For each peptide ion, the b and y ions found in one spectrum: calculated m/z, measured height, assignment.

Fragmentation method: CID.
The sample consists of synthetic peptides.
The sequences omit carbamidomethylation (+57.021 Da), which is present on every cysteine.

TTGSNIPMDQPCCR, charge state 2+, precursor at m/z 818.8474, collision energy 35
461.199 1 b5
532.210 2 y8++
574.283 18 b6
592.233 20 y4
671.336 1 b7
717.800 3 y12++
720.292 10 y5
802.376 2 b8
835.319 3 y6
917.403 5 b9
966.359 1 y7
1045.462 9 b10
1063.412 100 y8
1176.496 4 y9
1290.539 1 y10

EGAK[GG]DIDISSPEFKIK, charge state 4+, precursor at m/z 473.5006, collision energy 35
268.184 1 y4++
332.705 3 y5++
350.206 14 y9+++
364.682 1 b6++
381.231 25 y6++
388.292 15 y3
422.196 2 b7++
424.747 13 y7++
426.243 10 y11+++
464.585 14 y12+++
468.263 1 y8++
524.805 28 y9++
545.298 2 y13+++
582.319 100 y10++
638.861 4 y11++
696.374 3 y12++
761.456 5 y6

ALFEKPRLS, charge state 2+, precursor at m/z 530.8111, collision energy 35
185.128 5 b2
300.695 4 y5++
332.197 8 b3
365.216 2 y6++
375.235 2 y3
421.748 8 b7++
438.751 100 y7++
461.239 8 b4
472.288 58 y4
478.290 6 b8++
495.293 16 y8++
589.334 2 b5
600.383 32 y5
729.425 25 y6
876.494 19 y7

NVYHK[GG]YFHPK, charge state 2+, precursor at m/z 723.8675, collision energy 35
214.119 2 b2
244.166 35 y2
346.182 2 y5++
377.182 8 b3
381.224 11 y3
460.225 2 b6++
467.251 1 y6++
514.241 12 b4
528.293 12 y4
533.759 1 b7++
535.780 54 y7++
602.288 26 b8++
617.312 81 y8++
650.815 19 b9++
666.846 51 y9++
691.356 43 y5
756.379 15 b5
919.442 13 b6
933.494 48 y6
1066.510 21 b7
1070.553 32 y7
1203.569 100 b8
1233.616 14 y8
1300.622 3 b9